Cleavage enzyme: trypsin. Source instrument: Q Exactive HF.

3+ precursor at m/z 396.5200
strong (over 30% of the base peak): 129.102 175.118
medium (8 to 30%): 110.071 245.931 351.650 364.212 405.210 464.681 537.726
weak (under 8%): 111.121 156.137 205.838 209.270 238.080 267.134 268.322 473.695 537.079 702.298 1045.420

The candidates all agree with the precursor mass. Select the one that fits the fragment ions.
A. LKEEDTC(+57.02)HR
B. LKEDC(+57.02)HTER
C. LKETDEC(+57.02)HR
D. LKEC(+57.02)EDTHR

Chosen: B (LKEDC(+57.02)HTER).

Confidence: 0.99
Annotation:
  110.071 imm(H)
  175.118 y1
  351.650 y5^2
  405.210 y3
  464.681 y7-18^2
  473.695 y7^2
  537.726 y8^2
  702.298 y5